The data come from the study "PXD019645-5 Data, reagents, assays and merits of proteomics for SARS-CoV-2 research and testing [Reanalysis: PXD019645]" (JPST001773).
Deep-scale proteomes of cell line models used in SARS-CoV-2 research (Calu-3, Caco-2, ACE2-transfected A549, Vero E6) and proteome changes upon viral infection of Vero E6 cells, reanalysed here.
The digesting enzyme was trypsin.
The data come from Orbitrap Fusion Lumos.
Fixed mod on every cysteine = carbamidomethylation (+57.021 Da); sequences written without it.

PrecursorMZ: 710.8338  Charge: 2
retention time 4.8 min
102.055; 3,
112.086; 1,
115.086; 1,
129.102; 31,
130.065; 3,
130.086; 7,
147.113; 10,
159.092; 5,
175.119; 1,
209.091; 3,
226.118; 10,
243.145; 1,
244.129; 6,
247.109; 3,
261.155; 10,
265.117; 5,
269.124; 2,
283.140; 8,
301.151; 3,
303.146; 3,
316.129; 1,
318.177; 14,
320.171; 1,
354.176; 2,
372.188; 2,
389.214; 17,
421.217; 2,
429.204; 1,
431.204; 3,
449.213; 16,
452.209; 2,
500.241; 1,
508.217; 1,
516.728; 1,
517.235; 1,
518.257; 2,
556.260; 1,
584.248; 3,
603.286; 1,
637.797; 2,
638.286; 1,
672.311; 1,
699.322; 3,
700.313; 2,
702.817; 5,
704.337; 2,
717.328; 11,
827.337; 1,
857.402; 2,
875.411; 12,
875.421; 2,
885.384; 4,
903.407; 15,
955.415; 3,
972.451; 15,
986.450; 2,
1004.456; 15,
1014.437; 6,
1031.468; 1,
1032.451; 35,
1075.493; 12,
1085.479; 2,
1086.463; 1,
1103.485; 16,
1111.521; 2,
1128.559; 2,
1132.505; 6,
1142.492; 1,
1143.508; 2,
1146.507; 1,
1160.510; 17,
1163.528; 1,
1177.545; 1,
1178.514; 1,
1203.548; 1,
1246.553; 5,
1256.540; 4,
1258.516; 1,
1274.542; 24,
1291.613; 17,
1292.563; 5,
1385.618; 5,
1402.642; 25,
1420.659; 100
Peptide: EYRPGNWEAGNK [99%]
Modifications: none | Elemental formula: C62H89N19O20 | Calculated mass: 1419.6531 Da | Error: -0.1 ppm | Bonds covered: 10 of 11 | Precursor neutral mass: 1419.653 Da | Order taken from the database: P4-G5
Peak assignments:
y1: 147.113
y2: 261.155
y3: 318.177
y4: 389.214
y5: 518.257
y6: 704.337
y9: 972.451
y10: 1128.559
y11: 1291.613
b3: 449.213
b5: 603.286
b6: 717.328
b7: 903.407
b7++: 452.209
b8: 1032.451
b8++: 516.728
b9: 1103.485
b10: 1160.510
b11: 1274.542
y1-H2O: 129.102
y1-NH3: 130.086
y2-H2O: 243.145
y2-NH3: 244.129
y3-NH3: 301.151
y4-NH3: 372.188
y5-H2O: 500.241
y9-NH3: 955.415
y10-NH3: 1111.521
y10-NH3++: 556.260
y11-NH3++: 637.797
b3-H2O: 431.204
b6-H2O: 699.322
b8-H2O: 1014.437
b8-NH3++: 508.217
b9-H2O: 1085.479
b9-NH3: 1086.463
b10-H2O: 1142.492
b11-H2O: 1256.540
a1: 102.055
a2: 265.117
a3: 421.217
a7: 875.411
a8: 1004.456
a9: 1075.493
a11: 1246.553
precursor: 1420.659
int. PGN: 269.124
int. WE: 316.129
int. YR: 320.171
int. PGNWE: 584.248
imm. R-NH3: 112.086
imm. W: 159.092